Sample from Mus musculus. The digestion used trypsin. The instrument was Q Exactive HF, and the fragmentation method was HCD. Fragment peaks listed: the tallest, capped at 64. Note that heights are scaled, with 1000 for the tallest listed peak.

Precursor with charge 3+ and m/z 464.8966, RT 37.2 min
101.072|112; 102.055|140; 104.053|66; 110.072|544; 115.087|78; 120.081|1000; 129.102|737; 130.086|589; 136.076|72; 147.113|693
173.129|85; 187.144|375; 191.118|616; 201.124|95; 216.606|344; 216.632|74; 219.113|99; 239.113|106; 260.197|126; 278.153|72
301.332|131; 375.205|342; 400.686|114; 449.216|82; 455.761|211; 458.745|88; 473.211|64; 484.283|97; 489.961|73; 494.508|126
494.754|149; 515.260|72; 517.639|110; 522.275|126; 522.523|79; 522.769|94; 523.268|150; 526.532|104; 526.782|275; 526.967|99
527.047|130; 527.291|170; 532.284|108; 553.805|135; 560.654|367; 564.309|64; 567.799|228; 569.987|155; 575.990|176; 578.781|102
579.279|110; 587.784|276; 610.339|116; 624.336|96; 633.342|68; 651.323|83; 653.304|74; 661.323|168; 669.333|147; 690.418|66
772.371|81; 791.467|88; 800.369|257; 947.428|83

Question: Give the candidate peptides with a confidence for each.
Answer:
* AFEETRHFPMK	0.99

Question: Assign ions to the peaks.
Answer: 147.11 is y1; 278.15 is y2; 375.21 is y3; 522.28 is y4; 458.75 is y7²⁺; 523.27 is y8²⁺; 587.78 is y9²⁺; 661.32 is y10²⁺; 219.11 is b2; 129.10 is y1-H2O; 130.09 is y1-NH3; 578.78 is y9-H2O²⁺; 579.28 is y9-NH3²⁺; 191.12 is a2; 102.06 is immonium E; 104.05 is immonium M; 110.07 is immonium H; 120.08 is immonium F

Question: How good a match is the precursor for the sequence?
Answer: Referenced to the computed m/z of 464.8958, the error is +1.7 ppm.

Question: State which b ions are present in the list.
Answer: b2.